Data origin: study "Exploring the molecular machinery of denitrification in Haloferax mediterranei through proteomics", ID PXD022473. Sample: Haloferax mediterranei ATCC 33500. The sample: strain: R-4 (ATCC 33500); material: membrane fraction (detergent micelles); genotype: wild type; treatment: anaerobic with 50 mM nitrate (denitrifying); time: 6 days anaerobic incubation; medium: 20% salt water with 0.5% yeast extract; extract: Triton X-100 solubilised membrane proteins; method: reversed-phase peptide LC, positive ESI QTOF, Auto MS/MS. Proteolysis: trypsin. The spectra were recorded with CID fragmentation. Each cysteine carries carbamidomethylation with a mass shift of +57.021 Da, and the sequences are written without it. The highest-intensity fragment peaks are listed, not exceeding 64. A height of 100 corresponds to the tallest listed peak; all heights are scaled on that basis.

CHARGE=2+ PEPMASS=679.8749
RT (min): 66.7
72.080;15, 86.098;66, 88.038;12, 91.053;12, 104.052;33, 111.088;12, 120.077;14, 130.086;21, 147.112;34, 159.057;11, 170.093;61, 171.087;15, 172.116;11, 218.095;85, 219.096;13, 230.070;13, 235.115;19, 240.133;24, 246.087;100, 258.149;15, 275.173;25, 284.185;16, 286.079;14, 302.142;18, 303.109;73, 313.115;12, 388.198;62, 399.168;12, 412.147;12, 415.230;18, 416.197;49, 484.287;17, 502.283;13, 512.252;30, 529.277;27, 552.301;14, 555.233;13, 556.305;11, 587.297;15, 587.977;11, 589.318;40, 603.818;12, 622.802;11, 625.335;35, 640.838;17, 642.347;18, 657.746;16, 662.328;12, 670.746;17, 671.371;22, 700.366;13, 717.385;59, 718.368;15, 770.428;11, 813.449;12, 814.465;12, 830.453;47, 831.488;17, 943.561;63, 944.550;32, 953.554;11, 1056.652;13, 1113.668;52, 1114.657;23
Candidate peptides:
* NMGLLLQSNLQK, probability 0.99
Elemental formula: C58H103N17O18S
Theoretical neutral mass: 1357.7388 Da
Bond coverage: 8 of 11
Measured neutral mass: 1357.735 Da
Order not shown by the fragments: N1-M2, S8-L10
Fragment matches: 147.11 (y1), 275.17 (y2), 717.39 (y6), 943.56 (y8), 1056.65 (y9), 1113.67 (y10), 246.09 (b2), 303.11 (b3), 416.20 (b4), 529.28 (b5), 770.43 (b7), 130.09 (y1-NH3), 258.15 (y2-NH3), 484.29 (y4-H2O), 700.37 (y6-NH3), 813.45 (y7-NH3), 399.17 (b4-NH3), 512.25 (b5-NH3), 625.34 (b6-NH3), 218.10 (a2), 671.37 (precursor-NH3++), 86.10 (immonium L/I), 104.05 (immonium M), 219.10 (a2 M+1)